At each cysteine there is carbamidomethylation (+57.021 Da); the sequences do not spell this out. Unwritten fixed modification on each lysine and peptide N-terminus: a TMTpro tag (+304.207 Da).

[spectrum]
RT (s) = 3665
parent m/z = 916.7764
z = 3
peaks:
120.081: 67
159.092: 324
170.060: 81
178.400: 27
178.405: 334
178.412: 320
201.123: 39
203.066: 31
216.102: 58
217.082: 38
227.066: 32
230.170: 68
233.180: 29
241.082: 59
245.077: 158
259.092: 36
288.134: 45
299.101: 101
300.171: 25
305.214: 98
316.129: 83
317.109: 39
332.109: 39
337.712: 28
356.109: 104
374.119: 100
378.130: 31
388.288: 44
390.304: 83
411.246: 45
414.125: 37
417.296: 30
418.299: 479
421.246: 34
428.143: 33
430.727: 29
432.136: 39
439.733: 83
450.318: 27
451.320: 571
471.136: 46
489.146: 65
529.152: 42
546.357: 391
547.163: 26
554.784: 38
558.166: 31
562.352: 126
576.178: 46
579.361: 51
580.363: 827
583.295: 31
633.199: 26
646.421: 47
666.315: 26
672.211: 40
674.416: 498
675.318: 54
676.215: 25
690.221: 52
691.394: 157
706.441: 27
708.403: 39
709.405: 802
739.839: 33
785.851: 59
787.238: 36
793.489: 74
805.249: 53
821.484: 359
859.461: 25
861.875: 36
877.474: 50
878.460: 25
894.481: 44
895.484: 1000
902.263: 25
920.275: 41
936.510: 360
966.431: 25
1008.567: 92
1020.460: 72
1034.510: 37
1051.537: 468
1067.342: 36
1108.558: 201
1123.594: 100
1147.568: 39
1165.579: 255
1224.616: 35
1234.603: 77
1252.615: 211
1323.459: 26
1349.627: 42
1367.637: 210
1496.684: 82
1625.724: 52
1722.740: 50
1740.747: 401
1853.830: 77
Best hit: IQQFDDGGSDEEDIWEEK
Probability correct: 99%
Alternatives: none
Error: +0.5 ppm | Matched intensity: 79% | Cleavages seen: 17 of 17 | Protein match: Serine/threonine-protein phosphatase 6 regulatory subunit 3 (PPP6R3, Q5H9R7) | Position in protein: 609-626 | Observed mass: 2747.307 Da | Residues the ladder does not order: none
Identified fragments: {"imm(F)": 120.081, "imm(W)": 159.092, "internal-SD": 203.066, "internal-DE-CO": 217.082, "internal-DE-H2O": 227.066, "internal-EE-H2O": 241.082, "internal-DE": 245.077, "internal-EE": 259.092, "internal-WE-CO": 288.134, "internal-IW": 300.171, "intact tag": 305.214, "internal-WE": 316.129, "internal-DGGS": 317.109, "internal-SDE": 332.109, "internal-DEE-H2O": 356.109, "internal-DEE": 374.119, "internal-FDD": 378.130, "a1+": 390.304, "b1+": 418.299, "y4-NH3++": 439.733, "y1+": 451.320, "internal-DEED": 489.146, "b2+": 546.357, "y2-H2O+": 562.352, "y2+": 580.363, "a3+": 646.421, "b3+": 674.416, "y3-H2O+": 691.394, "y3+": 709.405, "a4+": 793.489, "b4+": 821.484, "y4-H2O+": 877.474, "y4-NH3+": 878.460, "y4+": 895.484, "b5+": 936.510, "y5+": 1008.567, "b6-NH3+": 1034.510, "b6+": 1051.537, "b7+": 1108.558, "y6+": 1123.594, "b8-H2O+": 1147.568, "b8+": 1165.579, "a9+": 1224.616, "b9-H2O+": 1234.603, "b9+": 1252.615, "b10-H2O+": 1349.627, "b10+": 1367.637, "b11+": 1496.684, "b12+": 1625.724, "b13-H2O+": 1722.740, "b13+": 1740.747, "b14+": 1853.830}

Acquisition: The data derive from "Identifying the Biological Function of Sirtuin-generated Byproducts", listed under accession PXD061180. Taxon: Homo sapiens. Recorded for this sample: strain: HCT116; material: cell lysate; extract: soluble fraction after 48-58 °C heat gradient; multiplexed treatments: water control, O-acetyl-ADP-ribose, ADP-ribose, nicotinamide, NAD, AMP (1 mM each). Cleaved with trypsin. Instrument = Orbitrap Fusion Lumos; fragmentation = HCD.